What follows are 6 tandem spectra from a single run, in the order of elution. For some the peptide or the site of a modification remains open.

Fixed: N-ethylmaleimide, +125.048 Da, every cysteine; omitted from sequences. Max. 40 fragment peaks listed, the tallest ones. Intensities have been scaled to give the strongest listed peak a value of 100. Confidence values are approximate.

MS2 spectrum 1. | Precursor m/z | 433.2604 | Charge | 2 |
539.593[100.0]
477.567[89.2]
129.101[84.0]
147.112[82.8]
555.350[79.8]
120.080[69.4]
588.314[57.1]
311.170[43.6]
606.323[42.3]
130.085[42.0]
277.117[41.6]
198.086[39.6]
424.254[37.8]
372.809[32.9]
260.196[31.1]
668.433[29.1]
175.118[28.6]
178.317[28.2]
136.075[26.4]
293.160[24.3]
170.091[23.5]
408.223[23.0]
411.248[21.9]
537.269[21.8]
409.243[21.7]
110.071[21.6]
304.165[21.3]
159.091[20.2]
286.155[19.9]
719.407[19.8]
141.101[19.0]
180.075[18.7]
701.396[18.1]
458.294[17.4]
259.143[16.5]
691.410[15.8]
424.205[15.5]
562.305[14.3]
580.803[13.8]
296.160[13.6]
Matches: {"QS(-h2o)LPPTLK": "strong, 90%"}
Modifications: dehydration on S2
Matched peaks: y1-H2O at 129.101, y1-NH3 at 130.085, y1 at 147.112, a2 at 170.091, b2-H2O at 180.075, b2 at 198.086, y2 at 260.196, b3-H2O at 293.160, internal PPT at 296.160, b3 at 311.170, b4 at 408.223, internal LPPT at 409.243, precursor-H2O^2+ at 424.254, y4 at 458.294, y5 at 555.350, b6-H2O at 588.314, b6 at 606.323, y6 at 668.433, a7 at 691.410, b7-H2O at 701.396, b7 at 719.407

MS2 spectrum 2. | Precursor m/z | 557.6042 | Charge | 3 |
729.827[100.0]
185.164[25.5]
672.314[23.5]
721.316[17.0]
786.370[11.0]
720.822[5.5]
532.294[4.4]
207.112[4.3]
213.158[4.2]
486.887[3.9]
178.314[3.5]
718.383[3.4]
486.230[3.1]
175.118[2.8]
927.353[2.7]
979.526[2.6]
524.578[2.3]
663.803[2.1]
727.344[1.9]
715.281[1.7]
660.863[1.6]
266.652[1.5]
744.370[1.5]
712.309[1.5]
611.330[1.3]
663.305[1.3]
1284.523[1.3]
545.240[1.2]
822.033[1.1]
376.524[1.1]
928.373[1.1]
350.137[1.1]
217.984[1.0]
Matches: {"VIDGGNSHFPDSNRR": "strong, 90%"}
Modifications: none
Matched peaks: y1 at 175.118, a2 at 185.164, b2 at 213.158, y4^2+ at 266.652, y13^3+ at 486.887, y14^3+ at 524.578, y4 at 532.294, y12-H2O^2+ at 663.305, y12-NH3^2+ at 663.803, y12^2+ at 672.314, y13-H2O^2+ at 720.822, y13-NH3^2+ at 721.316, y6-NH3 at 727.344, y13^2+ at 729.827, y6 at 744.370, y14^2+ at 786.370

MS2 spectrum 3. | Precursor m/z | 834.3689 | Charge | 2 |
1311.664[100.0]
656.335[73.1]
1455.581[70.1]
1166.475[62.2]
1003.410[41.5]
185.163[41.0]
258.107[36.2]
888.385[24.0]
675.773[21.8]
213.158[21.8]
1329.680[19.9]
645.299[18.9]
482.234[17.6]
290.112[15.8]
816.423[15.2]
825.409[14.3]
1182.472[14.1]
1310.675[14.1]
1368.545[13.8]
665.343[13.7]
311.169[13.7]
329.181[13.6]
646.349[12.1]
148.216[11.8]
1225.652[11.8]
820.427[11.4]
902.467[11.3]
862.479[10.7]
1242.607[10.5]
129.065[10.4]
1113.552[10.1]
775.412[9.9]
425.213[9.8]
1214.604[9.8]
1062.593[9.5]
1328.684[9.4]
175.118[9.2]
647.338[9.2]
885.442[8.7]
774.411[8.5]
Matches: {"LVSW(ox)YDNEYGYSR": "moderate, 75%", "none of these": "very weak, 25%"}
Matched peaks: y1 at 175.118, a2 at 185.163, b2 at 213.158, internal SW(ox) at 290.112, y3 at 425.213, y4 at 482.234, y5 at 645.299, y10-H2O^2+ at 675.773, y7 at 888.385, y8 at 1003.410, y9 at 1166.475, y10 at 1368.545, y11 at 1455.581

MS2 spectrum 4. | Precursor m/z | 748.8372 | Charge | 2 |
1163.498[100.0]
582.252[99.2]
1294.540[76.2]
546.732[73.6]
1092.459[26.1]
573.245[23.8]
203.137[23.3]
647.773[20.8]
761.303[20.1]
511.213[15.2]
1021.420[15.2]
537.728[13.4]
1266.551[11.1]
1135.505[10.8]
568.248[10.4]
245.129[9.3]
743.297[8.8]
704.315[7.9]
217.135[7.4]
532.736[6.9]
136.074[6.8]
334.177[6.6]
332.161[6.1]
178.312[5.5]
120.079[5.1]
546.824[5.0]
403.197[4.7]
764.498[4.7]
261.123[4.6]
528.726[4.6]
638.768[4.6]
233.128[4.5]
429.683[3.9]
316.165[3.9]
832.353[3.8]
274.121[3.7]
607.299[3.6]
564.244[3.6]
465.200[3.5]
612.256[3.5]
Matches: {"ADRDESSPYAAMLA": "very strong, 99%"}
Modifications: none
Matched peaks: immonium Y at 136.074, y2 at 203.137, internal PY-CO at 233.128, internal PY at 261.123, internal AAM at 274.121, internal PYA at 332.161, y3 at 334.177, internal PYAA at 403.197, b8^2+ at 429.683, b9^2+ at 511.213, b10-H2O^2+ at 537.728, b10^2+ at 546.732, b11-H2O^2+ at 573.245, b11^2+ at 582.252, b12-H2O^2+ at 638.768, b12^2+ at 647.773, b13^2+ at 704.315, b7-H2O at 743.297, b7 at 761.303, b9 at 1021.420, b10 at 1092.459, a11 at 1135.505, b11 at 1163.498, b12 at 1294.540

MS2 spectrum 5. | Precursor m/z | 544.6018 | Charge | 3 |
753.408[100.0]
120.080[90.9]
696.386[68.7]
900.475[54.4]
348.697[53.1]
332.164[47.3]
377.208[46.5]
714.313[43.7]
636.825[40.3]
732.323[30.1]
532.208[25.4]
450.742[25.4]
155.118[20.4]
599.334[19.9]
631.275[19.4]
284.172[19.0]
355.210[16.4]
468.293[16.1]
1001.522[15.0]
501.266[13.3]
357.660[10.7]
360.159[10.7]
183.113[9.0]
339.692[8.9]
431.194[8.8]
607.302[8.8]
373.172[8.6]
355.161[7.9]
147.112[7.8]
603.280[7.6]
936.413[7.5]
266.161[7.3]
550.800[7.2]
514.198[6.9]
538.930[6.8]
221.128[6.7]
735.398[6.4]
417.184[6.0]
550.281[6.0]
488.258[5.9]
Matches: {"CIGDVTFGPM(ox)LAHK picked at isotope +2": "very weak, 35%", "CIGDVTFGP(ox)MLAHK picked at isotope +2": "very weak, 25%", "none of these": "weak, 40%"}
These differ only in where the modification sits.
Matched peaks (top candidate): immonium F at 120.080, y1 at 147.112, y2-H2O at 266.161, y2 at 284.172, internal M(ox)LA at 332.164, y3 at 355.210, internal GDVT at 373.172, y4 at 468.293, b4 at 514.198, y10-NH3^2+ at 550.281, y11-H2O^2+ at 607.302, b6 at 714.313

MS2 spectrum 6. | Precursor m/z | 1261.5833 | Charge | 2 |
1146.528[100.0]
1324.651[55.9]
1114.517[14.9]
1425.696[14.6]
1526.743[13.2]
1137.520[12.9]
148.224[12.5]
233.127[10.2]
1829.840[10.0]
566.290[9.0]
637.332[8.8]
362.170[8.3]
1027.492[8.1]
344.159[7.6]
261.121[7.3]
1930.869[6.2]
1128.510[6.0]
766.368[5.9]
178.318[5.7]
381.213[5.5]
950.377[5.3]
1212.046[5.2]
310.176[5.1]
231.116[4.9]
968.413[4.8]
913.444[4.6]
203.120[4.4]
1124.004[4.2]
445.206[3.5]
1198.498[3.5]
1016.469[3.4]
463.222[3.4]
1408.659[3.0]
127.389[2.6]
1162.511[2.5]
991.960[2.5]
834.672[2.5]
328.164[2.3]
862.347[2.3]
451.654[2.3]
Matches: {"VM(ox)PYTTGCTTPLSNFEAGQAYK picked at isotope +2": "strong, 95%"}
Modifications: oxidation on M2
Matched peaks: internal PY-CO at 233.127, internal PY at 261.121, y2 at 310.176, b3 at 344.159, internal PYT at 362.170, y3 at 381.213, y5 at 566.290, y6 at 637.332, y7 at 766.368, y8 at 913.444, y9 at 1027.492, y10 at 1114.517, y20-H2O^2+ at 1128.510, y20^2+ at 1137.520, y12 at 1324.651, y13-NH3 at 1408.659, y13 at 1425.696, y14 at 1526.743

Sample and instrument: The study's record names Yarrowia lipolytica and Rhodotorula toruloides. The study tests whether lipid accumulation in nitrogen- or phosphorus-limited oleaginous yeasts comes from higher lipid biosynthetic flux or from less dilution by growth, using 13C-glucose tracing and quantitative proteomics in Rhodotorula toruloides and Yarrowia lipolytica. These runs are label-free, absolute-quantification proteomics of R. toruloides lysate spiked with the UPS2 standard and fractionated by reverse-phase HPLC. Sample conditions: strain: IFO0880; material: cells; method: label-free data-dependent acquisition, Orbitrap Fusion Lumos. Digestion of the proteins employed trypsin. Fragmented by HCD.